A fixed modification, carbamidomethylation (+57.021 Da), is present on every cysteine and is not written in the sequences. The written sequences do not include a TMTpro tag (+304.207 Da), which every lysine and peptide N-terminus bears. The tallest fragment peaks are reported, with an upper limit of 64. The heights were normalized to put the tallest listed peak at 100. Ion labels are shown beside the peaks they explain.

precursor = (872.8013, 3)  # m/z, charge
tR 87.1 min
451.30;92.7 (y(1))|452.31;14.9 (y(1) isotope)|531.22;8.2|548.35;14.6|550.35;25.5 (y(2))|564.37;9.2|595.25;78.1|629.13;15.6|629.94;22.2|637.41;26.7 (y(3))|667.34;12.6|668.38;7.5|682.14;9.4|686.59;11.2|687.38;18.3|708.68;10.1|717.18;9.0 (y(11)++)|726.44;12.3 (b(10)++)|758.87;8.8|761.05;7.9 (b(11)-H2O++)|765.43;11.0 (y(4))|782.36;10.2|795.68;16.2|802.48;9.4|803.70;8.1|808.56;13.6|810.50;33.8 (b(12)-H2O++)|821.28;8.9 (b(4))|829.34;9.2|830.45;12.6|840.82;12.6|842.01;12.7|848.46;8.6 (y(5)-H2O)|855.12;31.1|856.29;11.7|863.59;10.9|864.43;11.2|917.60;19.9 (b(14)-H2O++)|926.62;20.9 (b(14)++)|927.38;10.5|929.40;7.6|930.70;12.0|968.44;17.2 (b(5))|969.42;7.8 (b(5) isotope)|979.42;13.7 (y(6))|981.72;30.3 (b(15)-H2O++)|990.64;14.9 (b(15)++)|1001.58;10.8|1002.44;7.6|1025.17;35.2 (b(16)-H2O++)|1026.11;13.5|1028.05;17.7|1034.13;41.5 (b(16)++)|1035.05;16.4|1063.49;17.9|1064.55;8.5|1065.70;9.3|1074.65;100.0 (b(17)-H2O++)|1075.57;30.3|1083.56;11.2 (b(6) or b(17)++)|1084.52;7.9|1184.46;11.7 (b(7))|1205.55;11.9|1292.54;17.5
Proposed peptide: EEEEFN(deam)TGPLSVLTQSVK - very likely, 90%
PTMs: deamidation on N6
Molecular formula: C103[13C]14H188N22[15N]4O40
Calculated mass: 2615.3827 Da
Matched intensity: 49%
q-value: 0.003
Protein: Small nuclear ribonucleoprotein Sm D2 (SNRPD2, P62316)
Observed mass: 2615.382 Da
Residues whose order the peaks leave open: E1-E4, N6-T7, G8-L10, S11-V12, L13-T14

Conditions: The sample derives from Homo sapiens. Conditions of this sample: material: retina (macular punch inferior to fovea); mixed in multiplex: post-mortem interval 12 h and 18 h, 7 donors; fraction: high pH fraction 25% acetonitrile. Protease for the digest: trypsin. Measured on Orbitrap Eclipse (CID). Fragment masses are of low resolution, good to about 0.5 m/z.